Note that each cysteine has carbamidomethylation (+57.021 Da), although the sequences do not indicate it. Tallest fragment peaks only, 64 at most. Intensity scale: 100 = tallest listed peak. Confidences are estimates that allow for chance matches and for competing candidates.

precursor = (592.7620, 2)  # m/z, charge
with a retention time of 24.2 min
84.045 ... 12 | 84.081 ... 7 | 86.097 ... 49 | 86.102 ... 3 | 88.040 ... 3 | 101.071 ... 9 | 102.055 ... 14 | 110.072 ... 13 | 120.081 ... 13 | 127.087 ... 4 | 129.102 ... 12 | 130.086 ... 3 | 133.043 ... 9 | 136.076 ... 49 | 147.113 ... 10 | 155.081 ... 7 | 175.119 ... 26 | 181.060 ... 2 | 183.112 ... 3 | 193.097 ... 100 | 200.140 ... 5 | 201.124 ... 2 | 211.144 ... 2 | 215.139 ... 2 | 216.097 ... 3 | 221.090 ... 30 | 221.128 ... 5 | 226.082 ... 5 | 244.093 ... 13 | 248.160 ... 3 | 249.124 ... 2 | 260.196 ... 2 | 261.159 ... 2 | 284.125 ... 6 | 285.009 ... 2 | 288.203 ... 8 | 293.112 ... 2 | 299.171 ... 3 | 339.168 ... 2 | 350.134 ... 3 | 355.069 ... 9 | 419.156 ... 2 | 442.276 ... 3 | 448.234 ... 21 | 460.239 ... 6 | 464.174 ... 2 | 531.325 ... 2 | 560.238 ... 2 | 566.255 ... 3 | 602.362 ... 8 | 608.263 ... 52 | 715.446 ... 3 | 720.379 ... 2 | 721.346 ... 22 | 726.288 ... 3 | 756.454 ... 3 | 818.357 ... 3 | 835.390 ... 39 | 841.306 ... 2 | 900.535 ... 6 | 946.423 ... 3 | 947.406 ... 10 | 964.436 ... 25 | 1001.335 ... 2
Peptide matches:
1. GYENLCCLR - 0.99
PTMs: only the fixed ones; Molecular formula: C48H77N15O16S2; Calculated mass: 1183.5114 Da; Intensity explained: 74%; Observed mass: 1183.509 Da
Ion assignments: 84.045 imm. E-H2O, 86.097 imm. L/I, 102.055 imm. E, 133.043 imm. C(cam), 136.076 imm. Y, 175.119 y(1), 193.097 a(2), 216.097 int. EN-CO, 221.090 b(2), 226.082 int. EN-H2O, 244.093 int. EN, 288.203 y(2), 293.112 int. YE, 350.134 b(3), 448.234 y(3), 464.174 b(4), 560.238 b(5)-NH3, 608.263 y(4), 721.346 y(5), 818.357 y(6)-NH3, 835.390 y(6), 946.423 y(7)-H2O, 947.406 y(7)-NH3, 964.436 y(7)

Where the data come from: Sample source (organism): Homo sapiens. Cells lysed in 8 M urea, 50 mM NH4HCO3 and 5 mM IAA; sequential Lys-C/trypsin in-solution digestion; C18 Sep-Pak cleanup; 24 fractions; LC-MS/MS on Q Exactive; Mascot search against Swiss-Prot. Experimental condition: run type: fraction series; strain: Hep3B; material: cells; health: hepatocellular carcinoma; method: Q Exactive, data-dependent LC-MS/MS; fraction: fraction 1. Peptides were fragmented with HCD.